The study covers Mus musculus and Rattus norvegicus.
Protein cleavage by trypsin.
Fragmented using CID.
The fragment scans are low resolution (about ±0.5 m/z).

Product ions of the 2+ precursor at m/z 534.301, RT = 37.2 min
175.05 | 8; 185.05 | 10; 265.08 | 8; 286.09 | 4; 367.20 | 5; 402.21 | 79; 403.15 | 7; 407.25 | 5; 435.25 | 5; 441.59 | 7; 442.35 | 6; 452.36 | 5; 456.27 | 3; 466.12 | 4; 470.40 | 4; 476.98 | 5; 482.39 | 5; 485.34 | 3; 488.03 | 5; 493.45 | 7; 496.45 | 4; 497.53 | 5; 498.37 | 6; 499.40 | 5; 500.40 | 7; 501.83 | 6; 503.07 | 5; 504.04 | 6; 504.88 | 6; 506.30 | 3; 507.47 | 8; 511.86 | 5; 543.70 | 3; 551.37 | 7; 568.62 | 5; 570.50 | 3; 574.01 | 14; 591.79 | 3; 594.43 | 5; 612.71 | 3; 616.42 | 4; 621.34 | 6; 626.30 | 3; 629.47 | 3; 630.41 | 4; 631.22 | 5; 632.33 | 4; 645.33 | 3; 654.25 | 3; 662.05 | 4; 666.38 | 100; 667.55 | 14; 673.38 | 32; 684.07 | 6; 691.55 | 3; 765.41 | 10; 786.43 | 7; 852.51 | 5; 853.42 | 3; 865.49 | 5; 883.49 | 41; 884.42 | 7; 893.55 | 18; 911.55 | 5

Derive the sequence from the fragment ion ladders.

The neutral mass of the precursor (m/z 534.301, 2+) is 1066.587 Da.

y ladder, starting at 19.018 for water plus a proton, read from the C-terminus:
y1 175.05: +156.03 = R
y3 402.21: +227.16 = possibly A + R, or K/Q + V, or L/I + N
y5 616.42: +214.21 = possibly D + V, or L/I + T
y6 673.38: +56.96 = G
y7 786.43: +113.05 = L/I
y8 883.49: +97.06 = P
Delta mass, final y ion to intact peptide (MH+): 184.10 = possibly A + L/I, or P + S

The b ions, taken from the N-terminus, build up from a proton (1.007):
b 185.05: +184.04 = possibly A + L/I, or P + S
b 452.36: +267.31 = a gap, left open
b 551.37: +99.01 = V
b 666.38: +115.01 = D
b 765.41: +99.03 = V
b 893.55: +128.14 = K/Q
Whole peptide (MH+, less water) minus the last b ion: 156.03 = R

From these steps alone: [184.04 Da]PLGVDV(K/Q)R. Each L may be isoleucine.

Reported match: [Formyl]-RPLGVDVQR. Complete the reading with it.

184.04 = [Formyl]-R (calculated 184.096)
Calculated mass 1066.588 Da; observed 1066.587 Da.

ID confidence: 85%
Marked peaks: {"666.38": "b6", "402.21": "y3", "883.49": "y8", "673.38": "y6", "893.55": "b8", "667.55": "b6+i", "765.41": "b7", "185.05": "b1", "175.05": "y1", "265.08": "b2-17", "403.15": "y3+i", "884.42": "y8+i", "551.37": "b5", "786.43": "y7", "435.25": "b4-17", "367.20": "a3", "452.36": "b4", "616.42": "y5", "286.09": "y2-17"}